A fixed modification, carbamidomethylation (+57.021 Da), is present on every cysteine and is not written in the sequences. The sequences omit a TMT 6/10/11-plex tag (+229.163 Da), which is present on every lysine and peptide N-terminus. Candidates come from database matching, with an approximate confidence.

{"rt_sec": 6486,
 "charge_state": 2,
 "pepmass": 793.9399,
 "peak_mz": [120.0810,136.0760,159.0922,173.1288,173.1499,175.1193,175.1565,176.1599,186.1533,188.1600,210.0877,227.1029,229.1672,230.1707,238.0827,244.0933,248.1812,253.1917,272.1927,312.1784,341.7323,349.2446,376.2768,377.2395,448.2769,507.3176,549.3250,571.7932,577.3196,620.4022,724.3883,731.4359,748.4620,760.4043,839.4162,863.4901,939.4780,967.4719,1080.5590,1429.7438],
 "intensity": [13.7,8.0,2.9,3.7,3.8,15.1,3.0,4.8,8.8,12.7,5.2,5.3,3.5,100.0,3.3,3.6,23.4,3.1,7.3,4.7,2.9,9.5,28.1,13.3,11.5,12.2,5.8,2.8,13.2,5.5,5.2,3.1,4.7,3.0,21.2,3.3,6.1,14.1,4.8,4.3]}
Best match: FAEFDQIMK - 99%
PTMs: only the fixed ones; Chemical formula: C68[13C]8H117N13[15N]2O19S; Precursor error: +4.6 ppm; Share of listed intensity explained: 68%; Bonds covered: 8 of 8; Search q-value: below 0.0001; Protein match: Unconventional myosin-VI (Myo6, Q64331); Residues: 763-771; Taxon: Mus musculus; Residues whose order the peaks leave open: none
Peaks accounted for: imm. F at 120.0810 | tag ion at 230.1707 | internal DQ at 244.0933 | a(1) at 349.2446 | y(1) at 376.2768 | b(1) at 377.2395 | b(2) at 448.2769 | y(2) at 507.3176 | a(3) at 549.3250 | b(3) at 577.3196 | y(3) at 620.4022 | b(4) at 724.3883 | y(4)-NH3 at 731.4359 | y(4) at 748.4620 | b(5) at 839.4162 | y(5) at 863.4901 | a(6) at 939.4780 | b(6) at 967.4719 | b(7) at 1080.5590

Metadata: This one is from Mus musculus. Conditions of this sample: material: spinal cord, Triton X-100 insoluble fraction; extract: 0.5% Triton X-100 insoluble fraction. The enzyme used for digestion was trypsin. MS instrument: Orbitrap Fusion Lumos.